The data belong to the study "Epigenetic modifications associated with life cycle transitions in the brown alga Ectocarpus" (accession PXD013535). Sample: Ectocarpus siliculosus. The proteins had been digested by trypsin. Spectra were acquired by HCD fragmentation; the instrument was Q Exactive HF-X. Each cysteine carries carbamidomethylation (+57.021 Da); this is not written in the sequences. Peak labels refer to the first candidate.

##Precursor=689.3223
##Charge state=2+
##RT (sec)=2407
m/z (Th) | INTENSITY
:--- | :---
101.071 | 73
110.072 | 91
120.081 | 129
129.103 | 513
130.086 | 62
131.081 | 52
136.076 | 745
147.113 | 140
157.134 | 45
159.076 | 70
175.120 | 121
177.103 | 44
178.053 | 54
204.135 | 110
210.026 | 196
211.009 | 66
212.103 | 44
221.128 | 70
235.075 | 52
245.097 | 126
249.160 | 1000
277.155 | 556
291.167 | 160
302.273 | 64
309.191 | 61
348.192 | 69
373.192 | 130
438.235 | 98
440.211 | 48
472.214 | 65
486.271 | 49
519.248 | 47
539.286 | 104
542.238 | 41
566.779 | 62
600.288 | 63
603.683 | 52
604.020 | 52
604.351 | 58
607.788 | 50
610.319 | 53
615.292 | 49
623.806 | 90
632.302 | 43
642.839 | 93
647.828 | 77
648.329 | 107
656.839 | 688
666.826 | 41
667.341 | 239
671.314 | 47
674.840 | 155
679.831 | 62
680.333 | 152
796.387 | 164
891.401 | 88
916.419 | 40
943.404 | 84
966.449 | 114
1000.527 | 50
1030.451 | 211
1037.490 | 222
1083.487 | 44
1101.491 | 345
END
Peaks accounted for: y1 147.113 | y2 204.135 | y3 291.167 | y4 438.235 | y5 539.286 | y6 610.319 | y7 667.341 | y8 796.387 | y9++ 472.214 | y10 1030.451 | y11 1101.491 | y12++ 607.788 | b2 277.155 | b3 348.192 | y1-H2O 129.103 | y1-NH3 130.086 | y10-CH4SO 966.449 | y11-CH4SO 1037.490 | y11-H2O 1083.487 | y11-H2O++ 542.238 | a2 249.160 | int(AS-CO) 131.081 | int(AS) 159.076 | int(SM[+15.9949]) 235.075 | Imm-F 120.081 | Imm-Y 136.076
Match: YLASM[+15.9949]EGATFSGK, probability 99%
Mods: oxidation on M5 | Chemical formula: C60H92N14O21S | Calculated monoisotopic mass: 1376.6282 Da | Precursor mass error: +1.3 ppm | Taxon: Ectocarpus siliculosus | Order not fixed by the main ion series: none